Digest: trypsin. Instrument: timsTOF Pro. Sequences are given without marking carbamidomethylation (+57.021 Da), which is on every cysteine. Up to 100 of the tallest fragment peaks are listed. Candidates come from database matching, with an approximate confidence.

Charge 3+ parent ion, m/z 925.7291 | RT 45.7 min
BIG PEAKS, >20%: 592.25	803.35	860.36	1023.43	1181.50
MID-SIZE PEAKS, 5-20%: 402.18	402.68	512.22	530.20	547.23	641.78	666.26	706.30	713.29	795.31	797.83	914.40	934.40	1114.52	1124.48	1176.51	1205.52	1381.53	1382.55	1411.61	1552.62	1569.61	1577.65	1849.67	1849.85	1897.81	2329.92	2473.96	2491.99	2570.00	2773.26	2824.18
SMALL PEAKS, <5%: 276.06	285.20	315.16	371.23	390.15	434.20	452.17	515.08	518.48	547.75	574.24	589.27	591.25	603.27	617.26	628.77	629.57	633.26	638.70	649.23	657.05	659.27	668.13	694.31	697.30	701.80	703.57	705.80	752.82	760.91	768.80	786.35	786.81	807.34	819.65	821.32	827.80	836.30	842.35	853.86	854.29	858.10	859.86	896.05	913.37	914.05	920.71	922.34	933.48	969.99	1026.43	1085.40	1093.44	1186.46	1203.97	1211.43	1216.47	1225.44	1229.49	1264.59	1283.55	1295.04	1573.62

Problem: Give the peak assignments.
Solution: 276.06 internal-DC, 371.23 b4+, 402.18 y6++, 402.68 y6++ isotope, 512.22 y8++, 574.24 y4-H2O+, 591.25 y10++, 592.25 y4+, 633.26 y11-NH3++, 641.78 y11++, 697.30 y12-NH3++, 705.80 y12++, 706.30 y5+, 786.35 b8-H2O+, 803.35 y6+, 842.35 y14++, 860.36 y7+, 913.37 y15-H2O++, 914.40 b9-H2O+, 1023.43 y8+, 1124.48 y9+, 1181.50 y10+, 1205.52 b11+, 1552.62 y13-H2O+, 1577.65 b14-NH3+, 1897.81 b17-H2O+, 2329.92 y19-H2O+, 2473.96 y21-H2O+, 2491.99 y21+

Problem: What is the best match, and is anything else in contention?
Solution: AVLSGTDCQCICQTGTYGPNCEQR [confident, 99%]

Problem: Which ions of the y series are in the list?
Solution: y4, y5, y6, y7, y8, y9, y10, y11, y12, y14 and y21.